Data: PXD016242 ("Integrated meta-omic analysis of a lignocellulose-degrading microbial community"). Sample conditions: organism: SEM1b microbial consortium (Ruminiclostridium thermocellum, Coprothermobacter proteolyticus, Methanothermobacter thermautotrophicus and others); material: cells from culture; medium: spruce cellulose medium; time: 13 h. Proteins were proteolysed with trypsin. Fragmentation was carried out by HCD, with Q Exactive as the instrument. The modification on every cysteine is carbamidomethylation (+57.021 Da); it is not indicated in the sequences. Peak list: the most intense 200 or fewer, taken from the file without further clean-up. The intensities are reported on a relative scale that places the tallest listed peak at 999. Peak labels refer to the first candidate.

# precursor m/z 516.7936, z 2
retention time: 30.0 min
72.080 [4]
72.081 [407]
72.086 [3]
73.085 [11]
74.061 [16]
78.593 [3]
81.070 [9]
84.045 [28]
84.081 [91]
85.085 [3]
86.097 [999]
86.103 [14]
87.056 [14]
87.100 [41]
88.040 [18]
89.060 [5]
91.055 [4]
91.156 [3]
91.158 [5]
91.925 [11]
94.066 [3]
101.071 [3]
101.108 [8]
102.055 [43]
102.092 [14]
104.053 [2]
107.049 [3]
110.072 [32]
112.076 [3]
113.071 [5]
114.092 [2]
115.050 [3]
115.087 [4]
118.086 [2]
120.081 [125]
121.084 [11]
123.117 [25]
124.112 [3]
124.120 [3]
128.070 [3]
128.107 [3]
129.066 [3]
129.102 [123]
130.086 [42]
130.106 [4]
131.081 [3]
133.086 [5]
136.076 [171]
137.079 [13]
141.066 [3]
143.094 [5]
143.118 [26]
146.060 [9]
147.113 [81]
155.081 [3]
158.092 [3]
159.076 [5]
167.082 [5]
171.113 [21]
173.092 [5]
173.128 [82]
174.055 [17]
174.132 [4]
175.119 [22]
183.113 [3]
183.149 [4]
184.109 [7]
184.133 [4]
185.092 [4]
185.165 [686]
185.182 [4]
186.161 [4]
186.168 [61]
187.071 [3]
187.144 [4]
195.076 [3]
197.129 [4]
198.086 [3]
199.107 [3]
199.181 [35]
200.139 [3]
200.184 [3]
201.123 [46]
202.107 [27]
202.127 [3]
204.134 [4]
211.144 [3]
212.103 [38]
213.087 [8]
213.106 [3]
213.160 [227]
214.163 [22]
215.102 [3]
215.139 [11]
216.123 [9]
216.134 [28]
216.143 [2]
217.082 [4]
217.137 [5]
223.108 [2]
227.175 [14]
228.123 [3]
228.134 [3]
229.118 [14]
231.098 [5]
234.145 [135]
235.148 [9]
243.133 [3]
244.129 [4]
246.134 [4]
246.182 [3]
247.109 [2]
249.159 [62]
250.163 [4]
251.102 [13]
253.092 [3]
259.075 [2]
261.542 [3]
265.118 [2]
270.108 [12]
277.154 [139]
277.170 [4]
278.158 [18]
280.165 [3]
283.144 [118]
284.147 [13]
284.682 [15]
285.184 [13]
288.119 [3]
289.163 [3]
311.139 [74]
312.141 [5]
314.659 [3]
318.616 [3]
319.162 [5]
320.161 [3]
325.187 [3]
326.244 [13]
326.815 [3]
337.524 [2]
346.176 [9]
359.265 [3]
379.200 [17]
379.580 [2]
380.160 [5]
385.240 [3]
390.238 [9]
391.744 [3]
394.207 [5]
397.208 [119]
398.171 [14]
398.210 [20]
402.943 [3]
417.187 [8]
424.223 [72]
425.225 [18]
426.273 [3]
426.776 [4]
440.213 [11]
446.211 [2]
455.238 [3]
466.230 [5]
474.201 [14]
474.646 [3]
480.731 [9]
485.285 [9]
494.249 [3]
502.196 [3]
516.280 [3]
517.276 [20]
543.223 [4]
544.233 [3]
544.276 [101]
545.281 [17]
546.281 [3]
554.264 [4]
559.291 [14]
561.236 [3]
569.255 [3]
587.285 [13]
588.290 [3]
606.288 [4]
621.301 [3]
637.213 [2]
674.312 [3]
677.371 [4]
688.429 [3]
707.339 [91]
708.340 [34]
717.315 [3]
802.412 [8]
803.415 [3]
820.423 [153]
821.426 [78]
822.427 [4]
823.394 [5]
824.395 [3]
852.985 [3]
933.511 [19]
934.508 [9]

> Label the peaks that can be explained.
72.081 V immonium | 73.085 V immonium isotope | 84.081 K-NH3 immonium | 85.085 K-NH3 immonium isotope | 86.097 L/I immonium | 87.100 L/I immonium isotope | 101.108 K immonium | 120.081 F immonium | 121.084 F immonium isotope | 129.102 y1-H2O | 130.086 y1-NH3 | 130.106 y1-H2O isotope | 136.076 Y immonium | 137.079 Y immonium isotope | 147.113 y1 | 185.165 a2 | 186.168 a2 isotope | 199.181 int(IL-CO) | 200.184 int(IL-CO) isotope | 213.160 b2 | 214.163 b2 isotope | 216.134 y2-H2O | 217.137 y2-H2O isotope | 223.108 int(YS-CO) | 227.175 int(IL) | 234.145 y2 | 235.148 y2 isotope | 249.159 int(LY-CO) | 250.163 int(LY-CO) isotope | 251.102 int(YS) | 277.154 int(LY) | 278.158 int(LY) isotope | 283.144 int(YF-CO) | 284.147 int(YF-CO) isotope | 311.139 int(YF) | 312.141 int(YF) isotope | 326.244 b3 | 379.200 y3-H2O | 380.160 int(FYS-H2O) | 390.238 int(ILY) | 397.208 y3 | 398.171 int(FYS) | 398.210 y3 isotope | 424.223 int(LYF) | 425.225 int(LYF) isotope | 474.201 int(YFY) | 544.276 y4 | 545.281 y4 isotope | 546.281 y4 2nd isotope | 561.236 int(YFYS) | 587.285 int(LYFY) | 588.290 int(LYFY) isotope | 707.339 y5 | 708.340 y5 isotope | 802.412 y6-H2O | 803.415 y6-H2O isotope | 820.423 y6 | 821.426 y6 isotope | 822.427 y6 2nd isotope | 933.511 y7 | 934.508 y7 isotope

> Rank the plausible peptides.
VILYFYSK (0.99)

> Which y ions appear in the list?
y1, y2, y3, y4, y5, y6 and y7.

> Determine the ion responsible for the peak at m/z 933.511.
m/z 933.511: y7, the last 7 residues (ILYFYSK), charge 1+.

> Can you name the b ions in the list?
b2 and b3.